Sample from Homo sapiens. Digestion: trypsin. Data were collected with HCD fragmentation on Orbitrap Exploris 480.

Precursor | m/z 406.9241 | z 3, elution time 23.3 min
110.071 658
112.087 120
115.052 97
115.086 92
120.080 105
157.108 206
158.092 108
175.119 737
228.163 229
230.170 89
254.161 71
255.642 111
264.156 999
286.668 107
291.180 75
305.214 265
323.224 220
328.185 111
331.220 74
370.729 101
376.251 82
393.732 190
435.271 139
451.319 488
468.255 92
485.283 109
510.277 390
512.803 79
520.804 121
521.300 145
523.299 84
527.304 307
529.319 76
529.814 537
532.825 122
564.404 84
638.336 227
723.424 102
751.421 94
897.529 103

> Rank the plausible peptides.
RRVDQLK(tmtpro)
Posterior probability: 95%

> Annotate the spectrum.
112.087 -> R-NH3 immonium; 157.108 -> b2 2+; 255.642 -> b4-NH3 2+; 264.156 -> b4 2+; 305.214 -> cleaved tag; 328.185 -> b5 2+; 451.319 -> y1; 510.277 -> b4-NH3; 527.304 -> b4; 564.404 -> y2; 638.336 -> b5-NH3; 751.421 -> b6-NH3